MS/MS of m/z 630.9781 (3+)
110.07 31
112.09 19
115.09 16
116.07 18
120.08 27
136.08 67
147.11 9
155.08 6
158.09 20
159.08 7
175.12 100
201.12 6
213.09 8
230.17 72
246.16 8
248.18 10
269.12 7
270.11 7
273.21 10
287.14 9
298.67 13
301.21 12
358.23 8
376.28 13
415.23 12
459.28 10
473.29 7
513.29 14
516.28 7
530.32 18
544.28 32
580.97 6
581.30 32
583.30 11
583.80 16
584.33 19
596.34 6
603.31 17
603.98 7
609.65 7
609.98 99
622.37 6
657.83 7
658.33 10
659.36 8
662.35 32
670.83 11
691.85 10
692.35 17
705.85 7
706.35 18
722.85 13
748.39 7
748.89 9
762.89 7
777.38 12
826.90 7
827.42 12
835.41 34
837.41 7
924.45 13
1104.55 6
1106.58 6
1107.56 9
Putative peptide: (+229.16)-AM(+15.99)EAYRFDSSALER (90%)
PTMs: a TMT 6/10/11-plex tag on the N-terminus and oxidation on M2
Monoisotopic mass: 1889.9145 Da
Matched intensity: 41%
Backbone bonds with an ion: 6 of 13
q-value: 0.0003
Protein: ATPase family AAA domain-containing protein 3A homolog (bor, Q9VEX6)
Residues: 50-63
Observed mass: 1889.912 Da
Peak labels: immonium R-NH3 112.09, immonium F 120.08, immonium Y 136.08, y1-NH3 158.09, y1 175.12, whole tag 230.17, a1 273.21, y2-NH3 287.14, b1 301.21, b3-CH4SO 513.29, b4-CH4SO 584.33, prec-CH4SO^3 609.65, y11^2 657.83, y11^2 M+1 658.33, y6 662.35, y7 777.38, y8 924.45

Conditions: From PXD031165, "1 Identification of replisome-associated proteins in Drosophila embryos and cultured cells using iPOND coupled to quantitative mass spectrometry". Taxonomy: Drosophila melanogaster. Recorded for this sample: extract: iPOND streptavidin pull-down of EdU-labelled nascent chromatin; multiplexed conditions: EdU pulse and thymidine chase replicates. Digestion protease: trypsin. Ion dissociation was performed by HCD.